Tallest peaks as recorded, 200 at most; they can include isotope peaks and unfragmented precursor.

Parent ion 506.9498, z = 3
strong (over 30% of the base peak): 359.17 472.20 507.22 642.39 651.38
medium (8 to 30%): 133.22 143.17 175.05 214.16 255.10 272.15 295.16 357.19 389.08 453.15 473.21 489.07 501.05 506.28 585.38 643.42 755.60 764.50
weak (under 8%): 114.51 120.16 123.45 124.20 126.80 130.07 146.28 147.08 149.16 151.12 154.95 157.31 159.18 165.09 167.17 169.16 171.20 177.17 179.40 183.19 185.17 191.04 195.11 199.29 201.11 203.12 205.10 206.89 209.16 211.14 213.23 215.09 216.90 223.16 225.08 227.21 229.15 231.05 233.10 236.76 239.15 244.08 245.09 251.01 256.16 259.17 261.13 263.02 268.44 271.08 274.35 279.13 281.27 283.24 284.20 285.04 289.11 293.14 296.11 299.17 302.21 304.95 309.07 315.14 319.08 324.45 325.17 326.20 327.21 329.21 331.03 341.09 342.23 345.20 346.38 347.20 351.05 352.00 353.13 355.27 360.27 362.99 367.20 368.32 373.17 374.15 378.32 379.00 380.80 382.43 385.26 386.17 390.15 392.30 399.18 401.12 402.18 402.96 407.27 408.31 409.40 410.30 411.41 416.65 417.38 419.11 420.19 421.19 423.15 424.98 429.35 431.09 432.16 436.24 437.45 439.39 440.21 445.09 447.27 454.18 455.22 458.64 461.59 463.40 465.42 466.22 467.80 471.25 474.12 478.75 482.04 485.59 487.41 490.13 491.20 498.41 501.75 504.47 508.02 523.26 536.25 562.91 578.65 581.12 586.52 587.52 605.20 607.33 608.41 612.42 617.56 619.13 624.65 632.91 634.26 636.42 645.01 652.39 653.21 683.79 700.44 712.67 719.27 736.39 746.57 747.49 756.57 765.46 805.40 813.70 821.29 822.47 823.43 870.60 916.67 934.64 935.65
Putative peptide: FM(ox)LQDLLGLLSPR
Confidence: 0.99
Mods: oxidation on M2
Formula: C69H115N17O19S
Calculated mass: 1517.8276 Da
Precursor error: -0.0 ppm
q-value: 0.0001
Precursor neutral mass: 1517.828 Da
Stretches of unproven order: F1-M2, L3-Q4
Fragment ions: y1 (175.05), y2 (272.15), y3 (359.17), y4 (472.20), y5 (585.38), y6 (642.39), y7 (755.60), b2 (295.16), b4 (536.25), b5 (651.38), b6 (764.50), y2-NH3 (255.10), precursor-H2O+++ (501.05), y3 iso1 (360.27), y4 iso1 (473.21), y5 iso1 (586.52), y6 iso1 (643.42), b5 iso1 (652.39), y7 iso1 (756.57), b6 iso1 (765.46)

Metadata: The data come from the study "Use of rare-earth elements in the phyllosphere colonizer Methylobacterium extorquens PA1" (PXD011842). Sampled organism(s): Methylorubrum extorquens PA1. Experimental condition: strain: PA1; material: bacterial cells; setting: in planta (Arabidopsis thaliana phyllosphere). Proteolytic enzyme: trypsin. Instrument: Orbitrap Fusion; fragmentation: HCD. Fragments were measured at unit resolution, so match them within 0.5 m/z.